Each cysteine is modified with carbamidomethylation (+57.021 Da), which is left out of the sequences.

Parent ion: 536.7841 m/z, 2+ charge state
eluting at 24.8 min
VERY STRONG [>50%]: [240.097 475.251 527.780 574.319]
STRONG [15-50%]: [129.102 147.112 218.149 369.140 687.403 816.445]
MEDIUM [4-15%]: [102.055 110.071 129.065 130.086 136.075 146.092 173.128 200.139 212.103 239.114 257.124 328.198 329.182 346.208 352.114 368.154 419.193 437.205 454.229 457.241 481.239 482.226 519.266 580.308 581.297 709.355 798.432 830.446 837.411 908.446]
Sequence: QQELVEQAK
Match confidence: 0.99
Molecular formula: C45H77N13O17
Theoretical neutral mass: 1071.5560 Da
Share of listed intensity explained: 86%
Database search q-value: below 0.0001
Source protein: Cyclic nucleotide-gated channel beta-1 (CNGB1, Q14028)
Observed mass: 1071.554 Da
Order not fixed by the main ion series: none
What each peak is: y1 = 147.112, y2 = 218.149, y3 = 346.208, y4 = 475.251, y5 = 574.319, y6 = 687.403, y7 = 816.445, b2 = 257.124, y1-H2O = 129.102, y1-NH3 = 130.086, y2-H2O = 200.139, y3-H2O = 328.198, y3-NH3 = 329.182, y4-H2O = 457.241, y7-H2O = 798.432, b2-H2O = 239.114, b2-NH3 = 240.097, b3-H2O = 368.154, b3-NH3 = 369.140, b4-H2O = 481.239, b4-NH3 = 482.226, b5-H2O = 580.308, b5-NH3 = 581.297, b6-H2O = 709.355, b7-H2O = 837.411, b8-H2O = 908.446, precursor-H2O 2+ = 527.780, E immonium = 102.055

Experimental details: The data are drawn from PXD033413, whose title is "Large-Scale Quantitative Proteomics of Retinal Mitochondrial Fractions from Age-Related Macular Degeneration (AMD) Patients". Sample origin: Homo sapiens. Experimental condition: material: retinal pigment epithelium, organelle-enriched fraction; clinical group: early AMD (Minnesota Grading System stage 2). The protein sample was treated with trypsin for digestion. The measurements were made on Orbitrap Fusion Lumos.